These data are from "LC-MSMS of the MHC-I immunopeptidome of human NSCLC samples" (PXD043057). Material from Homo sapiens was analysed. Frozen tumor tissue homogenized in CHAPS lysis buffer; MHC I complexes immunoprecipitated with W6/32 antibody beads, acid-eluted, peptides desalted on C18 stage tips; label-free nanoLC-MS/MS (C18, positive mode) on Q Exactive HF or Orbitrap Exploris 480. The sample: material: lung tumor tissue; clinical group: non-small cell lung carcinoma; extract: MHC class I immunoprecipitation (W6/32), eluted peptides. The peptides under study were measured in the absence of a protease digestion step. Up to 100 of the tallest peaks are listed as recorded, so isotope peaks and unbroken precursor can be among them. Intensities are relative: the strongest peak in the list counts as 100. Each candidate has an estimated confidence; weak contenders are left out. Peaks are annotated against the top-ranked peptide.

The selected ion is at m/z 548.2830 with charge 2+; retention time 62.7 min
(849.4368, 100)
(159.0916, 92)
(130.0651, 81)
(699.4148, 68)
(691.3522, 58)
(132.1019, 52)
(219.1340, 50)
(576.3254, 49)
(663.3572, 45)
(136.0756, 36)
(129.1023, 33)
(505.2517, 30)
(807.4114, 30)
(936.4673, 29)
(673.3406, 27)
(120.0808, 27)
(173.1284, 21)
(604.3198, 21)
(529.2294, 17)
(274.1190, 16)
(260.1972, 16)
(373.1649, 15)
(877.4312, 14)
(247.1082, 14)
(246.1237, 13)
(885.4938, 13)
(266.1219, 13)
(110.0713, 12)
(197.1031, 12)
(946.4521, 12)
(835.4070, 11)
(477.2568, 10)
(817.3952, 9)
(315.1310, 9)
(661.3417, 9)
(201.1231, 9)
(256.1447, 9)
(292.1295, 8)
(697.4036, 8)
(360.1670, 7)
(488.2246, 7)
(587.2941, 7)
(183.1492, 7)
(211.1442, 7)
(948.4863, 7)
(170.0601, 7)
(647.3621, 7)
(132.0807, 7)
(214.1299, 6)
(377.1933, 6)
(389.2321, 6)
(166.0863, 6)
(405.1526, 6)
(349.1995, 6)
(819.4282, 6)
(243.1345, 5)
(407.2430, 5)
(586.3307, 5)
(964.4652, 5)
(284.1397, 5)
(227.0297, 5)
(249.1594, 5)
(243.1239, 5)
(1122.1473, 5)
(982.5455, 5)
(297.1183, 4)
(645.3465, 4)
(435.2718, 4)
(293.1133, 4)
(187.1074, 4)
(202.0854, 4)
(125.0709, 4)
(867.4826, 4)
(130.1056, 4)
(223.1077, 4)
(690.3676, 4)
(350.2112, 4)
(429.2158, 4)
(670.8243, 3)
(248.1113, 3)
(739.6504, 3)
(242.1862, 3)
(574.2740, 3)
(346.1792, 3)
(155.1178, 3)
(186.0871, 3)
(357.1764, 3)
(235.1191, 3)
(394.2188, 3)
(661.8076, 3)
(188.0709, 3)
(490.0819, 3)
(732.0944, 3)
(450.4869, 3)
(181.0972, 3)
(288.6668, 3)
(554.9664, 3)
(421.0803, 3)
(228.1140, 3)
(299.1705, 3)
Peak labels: y1+ = 132.1019, Y immonium = 136.0756, W immonium = 159.0916, b2-NH3+ = 197.1031, y2-H2O+ = 201.1231, b2+ = 214.1299, y2+ = 219.1340, b6++ = 346.1792, a3+ = 349.1995, b3-NH3+ = 360.1670, b3+ = 377.1933, a4+ = 477.2568, b4-NH3+ = 488.2246, b4+ = 505.2517, a5+ = 576.3254, b5-NH3+ = 587.2941, b5+ = 604.3198, a6+ = 663.3572, b6-H2O+ = 673.3406, b6+ = 691.3522, a7+ = 849.4368, b7+ = 877.4312, a8+ = 936.4673, b8-H2O+ = 946.4521, b8+ = 964.4652
Peptide matches:
1. GRYQVSWSL, probability 0.99
Modified residues: none
Monoisotopic mass: 1094.5509 Da
Precursor error: +0.5 ppm
Bond coverage: 7 of 8
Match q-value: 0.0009
Species: Homo sapiens